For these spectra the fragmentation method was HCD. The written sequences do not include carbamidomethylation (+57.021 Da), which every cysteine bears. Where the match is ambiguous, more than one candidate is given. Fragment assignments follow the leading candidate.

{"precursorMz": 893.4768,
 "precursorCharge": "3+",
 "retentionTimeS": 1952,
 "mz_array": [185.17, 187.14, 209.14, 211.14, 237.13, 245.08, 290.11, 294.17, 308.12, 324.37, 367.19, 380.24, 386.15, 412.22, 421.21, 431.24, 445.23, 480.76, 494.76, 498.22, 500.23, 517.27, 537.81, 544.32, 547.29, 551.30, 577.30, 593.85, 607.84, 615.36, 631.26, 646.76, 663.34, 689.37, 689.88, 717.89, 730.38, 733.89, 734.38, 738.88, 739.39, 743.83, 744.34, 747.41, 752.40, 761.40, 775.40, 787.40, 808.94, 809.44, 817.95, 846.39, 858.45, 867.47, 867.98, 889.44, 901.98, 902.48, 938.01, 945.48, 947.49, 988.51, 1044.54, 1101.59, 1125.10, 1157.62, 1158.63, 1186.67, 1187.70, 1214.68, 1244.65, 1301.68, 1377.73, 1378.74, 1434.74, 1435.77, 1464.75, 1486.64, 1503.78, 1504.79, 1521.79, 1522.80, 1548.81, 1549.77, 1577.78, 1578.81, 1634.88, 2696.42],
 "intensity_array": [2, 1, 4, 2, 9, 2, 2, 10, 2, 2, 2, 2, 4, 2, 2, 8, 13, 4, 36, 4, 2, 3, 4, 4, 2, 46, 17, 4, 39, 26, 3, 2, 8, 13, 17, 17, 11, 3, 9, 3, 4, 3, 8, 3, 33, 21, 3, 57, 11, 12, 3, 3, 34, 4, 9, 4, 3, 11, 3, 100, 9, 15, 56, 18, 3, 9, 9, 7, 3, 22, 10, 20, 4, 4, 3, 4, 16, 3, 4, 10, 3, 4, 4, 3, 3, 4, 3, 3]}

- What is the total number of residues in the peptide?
  Peptide length = 24 residues.

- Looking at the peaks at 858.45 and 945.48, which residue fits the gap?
  The gap comes to 87.03. The residue that fits is serine (S), residue mass 87.03.

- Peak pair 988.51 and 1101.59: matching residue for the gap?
  Observed difference: 113.08. Matching residue: leucine or isoleucine (L/I). Residue mass: 113.08.

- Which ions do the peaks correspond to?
  - y3, 431.24
- y4, 544.32
- y5, 615.36
- y6, 730.38
- y7, 787.40
- y8, 858.45
- y9, 945.48
- y10, 1044.54
- y11, 1157.62
- y12, 1244.65
- y13, 1301.68
- y14, 1464.75
- b2, 294.17
- b4, 577.30
- b6, 775.40
- b7, 889.44
- b7(2+), 445.23
- b8, 988.51
- b8(2+), 494.76
- b9, 1101.59
- b9(2+), 551.30
- b10, 1214.68
- b10(2+), 607.84
- b11, 1377.73
- b11(2+), 689.37
- b12, 1434.74
- b12(2+), 717.89
- b13, 1521.79
- b13(2+), 761.40
- b14, 1634.88
- b14(2+), 817.95
- b15(2+), 867.47
- y8-NH3(2+), 421.21
- b13-H2O, 1503.78
- b13-H2O(2+), 752.40
- b14-H2O(2+), 808.94
- b14-NH3(2+), 809.44
- b16-H2O(2+), 901.98
- b16-NH3(2+), 902.48
- b17-NH3(2+), 938.01
- internal YGS-H2O, 290.11
- internal YGS, 308.12
- internal PTNV, 412.22
- y11 iso1, 1158.63
- b11 iso1, 1378.74
- b13 iso1, 1522.80

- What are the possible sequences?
    RHPWPTNVLLYGSLVSAGDALQQR | near certain

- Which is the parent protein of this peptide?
  Mpv17-like protein (MPV17L, Q2QL34), residues 14 to 37.

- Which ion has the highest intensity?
  The peak at m/z 945.48 belongs to y9, i.e. the last 9 residues (SAGDALQQR), charge 1+.

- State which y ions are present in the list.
  y3, y4, y5, y6, y7, y8, y9, y10, y11, y12, y13 and y14.

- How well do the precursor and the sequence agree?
  Calculated m/z 893.4769 implies an error of -0.1 ppm.